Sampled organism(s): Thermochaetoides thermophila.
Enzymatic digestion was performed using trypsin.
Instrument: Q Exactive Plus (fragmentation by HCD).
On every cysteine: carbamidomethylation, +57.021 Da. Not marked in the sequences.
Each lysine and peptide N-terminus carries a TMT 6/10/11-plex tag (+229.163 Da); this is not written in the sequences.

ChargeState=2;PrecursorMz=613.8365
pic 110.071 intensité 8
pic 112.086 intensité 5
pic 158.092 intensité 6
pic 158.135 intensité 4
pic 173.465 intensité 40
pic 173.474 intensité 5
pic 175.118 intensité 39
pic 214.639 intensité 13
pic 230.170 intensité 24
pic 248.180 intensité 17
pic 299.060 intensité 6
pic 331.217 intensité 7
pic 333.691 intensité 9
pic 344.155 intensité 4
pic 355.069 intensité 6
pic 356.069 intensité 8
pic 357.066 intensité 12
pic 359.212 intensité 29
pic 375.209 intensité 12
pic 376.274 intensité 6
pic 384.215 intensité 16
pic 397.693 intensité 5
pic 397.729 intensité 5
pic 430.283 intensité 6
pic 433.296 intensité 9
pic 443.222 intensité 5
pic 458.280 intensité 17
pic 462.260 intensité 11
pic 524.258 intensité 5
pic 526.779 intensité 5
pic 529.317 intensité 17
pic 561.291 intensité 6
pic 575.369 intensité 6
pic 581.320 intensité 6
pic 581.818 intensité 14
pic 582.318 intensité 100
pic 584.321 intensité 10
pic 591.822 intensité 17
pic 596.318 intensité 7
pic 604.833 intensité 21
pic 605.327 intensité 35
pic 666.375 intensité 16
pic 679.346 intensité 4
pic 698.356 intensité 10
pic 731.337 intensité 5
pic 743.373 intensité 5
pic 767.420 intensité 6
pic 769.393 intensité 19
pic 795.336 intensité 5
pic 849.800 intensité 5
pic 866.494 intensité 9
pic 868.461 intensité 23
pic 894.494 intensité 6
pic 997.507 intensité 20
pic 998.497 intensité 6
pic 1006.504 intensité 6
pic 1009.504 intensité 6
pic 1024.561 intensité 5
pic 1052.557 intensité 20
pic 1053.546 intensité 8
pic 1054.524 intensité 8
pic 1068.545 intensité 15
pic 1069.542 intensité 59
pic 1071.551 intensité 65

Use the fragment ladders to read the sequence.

The neutral mass calculated from the precursor m/z 613.8365 and charge 2+ is 1225.658 Da.

Reading from the C-terminal end, the y series starts at water plus a proton (19.018):
y1 175.118: +156.100 = R
y 698.356: +523.238 = a gap, left open
y 769.393: +71.037 = A
y 868.461: +99.068 = V
From the final y ion to the whole peptide (MH+): 358.20 = E with the terminal +229.16

b ions: N-terminus first, starting mass one proton (1.007):
b1 359.212: +358.205 = E with the terminal +229.16
b2 458.280: +99.068 = V
b3 529.317: +71.037 = A
b4 666.375: +137.058 = H
b5 767.420: +101.045 = T
b6 866.494: +99.074 = V
b 1052.557: +186.063 = maybe W, or A + D, or E + G; order not shown
From the last b ion to the whole peptide (MH+, less water): 156.10 = R

Putting the steps together: EVAHTV{186.063}R. This is not a full sequence.

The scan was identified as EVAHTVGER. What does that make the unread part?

186.063 = GE (calculated 186.064)
The peptide's calculated mass is 1225.662 Da.

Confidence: 0.99
Ions assigned:
110.071  immonium H
112.086  immonium R-NH3
158.092  y1-NH3+
175.118  y1+
230.170  whole tag
331.217  a1+
333.691  b4++
344.155  y3-NH3+
359.212  b1+
375.209  b5-H2O++
384.215  b5++
430.283  a2+
443.222  y4-NH3+
458.280  b2+
462.260  b7++
526.779  b8++
529.317  b3+
604.833  precursor-H2O++
605.327  precursor-NH3++
666.375  b4+
698.356  y6+
767.420  b5+
769.393  y7+
866.494  b6+
868.461  y8+
1024.561  a8+
1052.557  b8+